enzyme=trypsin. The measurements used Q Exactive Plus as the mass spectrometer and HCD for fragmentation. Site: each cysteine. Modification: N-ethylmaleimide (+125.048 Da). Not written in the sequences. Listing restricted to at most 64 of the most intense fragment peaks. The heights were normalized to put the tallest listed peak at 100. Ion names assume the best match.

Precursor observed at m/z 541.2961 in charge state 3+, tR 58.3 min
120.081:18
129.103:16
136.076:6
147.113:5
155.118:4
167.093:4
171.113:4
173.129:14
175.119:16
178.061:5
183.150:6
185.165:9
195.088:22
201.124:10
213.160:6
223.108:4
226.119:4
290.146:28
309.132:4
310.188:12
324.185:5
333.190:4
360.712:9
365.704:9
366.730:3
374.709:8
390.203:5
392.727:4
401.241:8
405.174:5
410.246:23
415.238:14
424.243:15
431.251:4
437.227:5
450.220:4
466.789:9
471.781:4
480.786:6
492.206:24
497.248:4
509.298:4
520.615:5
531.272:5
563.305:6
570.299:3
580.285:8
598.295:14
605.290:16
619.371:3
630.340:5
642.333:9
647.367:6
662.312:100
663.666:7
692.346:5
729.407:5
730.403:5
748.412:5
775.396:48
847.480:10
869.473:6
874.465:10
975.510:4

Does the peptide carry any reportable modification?
No modifications to list.

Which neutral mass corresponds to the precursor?
1620.866 Da [(m/z − 1.00728) × 3].

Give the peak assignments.
167.09 is a2; 171.11 is internal-LG; 173.13 is internal-TV-CO; 175.12 is y1; 185.17 is internal-VL-CO; 195.09 is b2; 201.12 is internal-TV; 213.16 is internal-VL; 290.15 is y2; 309.13 is b3; 324.19 is b6^2+; 365.70 is b7-H2O^2+; 374.71 is b7^2+; 405.17 is y3; 415.24 is b8-H2O^2+; 424.24 is b8^2+; 437.23 is b4; 471.78 is b9-H2O^2+; 480.79 is b9^2+; 492.21 is y4; 509.30 is b10^2+; 605.29 is y5; 619.37 is a6; 630.34 is b6-NH3; 647.37 is b6; 662.31 is y6; 730.40 is b7-H2O; 748.41 is b7; 775.40 is y7; 847.48 is b8; 874.47 is y8; 975.51 is y9

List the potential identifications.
{"GHNKPITVLGLSDDR": 0.99}

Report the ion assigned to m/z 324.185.
m/z 324.185 = b6^2+; the first 6 residues (GHNKPI), charge 2+.